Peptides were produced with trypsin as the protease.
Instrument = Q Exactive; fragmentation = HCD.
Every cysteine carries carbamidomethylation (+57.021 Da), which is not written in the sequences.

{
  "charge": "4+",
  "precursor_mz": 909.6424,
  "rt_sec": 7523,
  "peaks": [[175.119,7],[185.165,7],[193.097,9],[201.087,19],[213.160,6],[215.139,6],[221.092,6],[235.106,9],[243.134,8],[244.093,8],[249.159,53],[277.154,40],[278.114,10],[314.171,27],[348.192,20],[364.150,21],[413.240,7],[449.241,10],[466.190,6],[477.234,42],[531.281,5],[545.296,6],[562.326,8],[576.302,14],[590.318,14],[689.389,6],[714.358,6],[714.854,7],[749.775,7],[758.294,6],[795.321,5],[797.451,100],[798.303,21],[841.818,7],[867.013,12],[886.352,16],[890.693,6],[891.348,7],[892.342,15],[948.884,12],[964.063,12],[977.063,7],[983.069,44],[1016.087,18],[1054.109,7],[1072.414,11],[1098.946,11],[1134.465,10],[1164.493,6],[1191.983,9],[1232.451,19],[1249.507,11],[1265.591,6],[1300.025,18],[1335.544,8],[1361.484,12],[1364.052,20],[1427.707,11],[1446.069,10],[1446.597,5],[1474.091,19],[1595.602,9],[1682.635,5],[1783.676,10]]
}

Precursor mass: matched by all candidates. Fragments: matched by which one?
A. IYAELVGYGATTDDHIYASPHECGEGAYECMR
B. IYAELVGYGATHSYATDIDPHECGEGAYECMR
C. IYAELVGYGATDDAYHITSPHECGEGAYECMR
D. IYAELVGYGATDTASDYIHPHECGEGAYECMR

C, that is, IYAELVGYGATDDAYHITSPHECGEGAYECMR.

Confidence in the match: 99%
Ions assigned: 175.119 (y1+); 185.165 (int(LV-CO)); 193.097 (int(GY-CO)); 201.087 (int(AE)); 213.160 (int(LV)); 215.139 (int(IT)); 221.092 (int(GY)); 235.106 (int(YA)); 243.134 (int(EL)); 244.093 (int(GEG)); 249.159 (a2+); 277.154 (b2+); 278.114 (int(GYG)); 314.171 (int(AEL)); 348.192 (b3+); 364.150 (int(YAE)); 413.240 (int(AELV)); 449.241 (a4+); 466.190 (y3+); 477.234 (b4+); 562.326 (a5+); 590.318 (b5+); 689.389 (b6+); 749.775 (y12++); 758.294 (y5+); 798.303 (y13++); 841.818 (y14++); 867.013 (y22+++); 886.352 (y7+); 890.693 (y23+++); 892.342 (y15++); 948.884 (y16++); 964.063 (y25+++); 983.069 (y26+++); 1016.087 (y27+++); 1072.414 (y9+); 1098.946 (y18++); 1134.465 (y19++); 1191.983 (y20++); 1232.451 (y10+); 1249.507 (y21++); 1300.025 (y22++); 1335.544 (y23++); 1361.484 (y11+); 1364.052 (y24++); 1474.091 (y26++); 1595.602 (y13+); 1682.635 (y14+); 1783.676 (y15+)